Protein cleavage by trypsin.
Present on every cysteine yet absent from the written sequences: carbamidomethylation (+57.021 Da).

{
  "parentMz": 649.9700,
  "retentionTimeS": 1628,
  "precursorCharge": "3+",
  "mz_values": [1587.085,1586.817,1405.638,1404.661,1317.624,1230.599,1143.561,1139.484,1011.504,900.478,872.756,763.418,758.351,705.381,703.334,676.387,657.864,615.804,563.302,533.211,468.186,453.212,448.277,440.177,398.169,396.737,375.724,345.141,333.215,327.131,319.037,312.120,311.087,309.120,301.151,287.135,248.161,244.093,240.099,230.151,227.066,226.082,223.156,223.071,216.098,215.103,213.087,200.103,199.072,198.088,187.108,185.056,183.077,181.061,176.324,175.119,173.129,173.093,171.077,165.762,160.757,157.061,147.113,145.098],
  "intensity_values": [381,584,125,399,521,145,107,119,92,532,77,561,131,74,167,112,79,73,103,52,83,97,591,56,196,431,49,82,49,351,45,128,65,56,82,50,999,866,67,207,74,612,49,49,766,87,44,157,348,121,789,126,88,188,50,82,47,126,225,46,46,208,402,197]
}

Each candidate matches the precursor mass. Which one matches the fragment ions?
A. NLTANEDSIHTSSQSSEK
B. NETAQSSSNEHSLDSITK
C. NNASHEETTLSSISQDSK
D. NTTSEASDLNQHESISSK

Selected: B, NETAQSSSNEHSLDSITK.

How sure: 0.99
Marked peaks: 145.10 int TA-CO, 147.11 y1, 173.09 int TA, 200.10 int AQ, 216.10 a2, 226.08 b2-H2O, 227.07 b2-NH3, 230.15 y2-H2O, 244.09 b2, 248.16 y2, 287.14 int AQS, 301.15 int TAQ, 327.13 b3-H2O, 345.14 b3, 398.17 b4-H2O, 448.28 y4, 453.21 int HSLD, 468.19 int SNEH, 563.30 y5, 615.80 y11^2, 676.39 y6, 758.35 y14-NH3^2, 763.42 y7, 900.48 y8, 1011.50 y9-H2O, 1143.56 y10, 1230.60 y11, 1317.62 y12, 1404.66 y13